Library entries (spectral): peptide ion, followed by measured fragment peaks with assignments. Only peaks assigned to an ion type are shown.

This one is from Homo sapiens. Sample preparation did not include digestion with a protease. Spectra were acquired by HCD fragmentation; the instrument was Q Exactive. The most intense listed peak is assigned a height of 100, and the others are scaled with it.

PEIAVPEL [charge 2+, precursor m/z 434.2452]
70.066, 100% immonium P
72.082, 20% immonium V
84.045, 4% immonium E-H2O
86.097, 84% immonium L/I
102.056, 5% immonium E
132.102, 55% y(1)
199.108, 15% a(2)
227.103, 49% b(2)
243.134, 7% y(2)-H2O
312.191, 3% a(3)
340.187, 33% b(3)
358.197, 25% y(3)
383.228, 5% a(4)
397.207, 5% internal AVPE
411.224, 45% b(4)
482.298, 17% a(5)
510.292, 53% b(5)
Estimated probability: 90%

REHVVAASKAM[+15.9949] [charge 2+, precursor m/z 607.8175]
84.045, 34% immonium E-H2O
84.082, 28% immonium K-NH3
102.056, 6% immonium E
110.072, 100% immonium H
166.054, 18% y(1)
237.091, 18% y(2)
452.217, 6% y(4)
489.779, 6% b(9)++
516.294, 18% b(10)-H2O++
525.300, 38% b(10)++
575.822, 24% precursor-CH4SO++
598.824, 7% precursor-H2O++
621.352, 7% b(5)
692.382, 6% b(6)
763.428, 18% b(7)
850.462, 10% b(8)
978.547, 21% b(9)
Estimated probability: 98%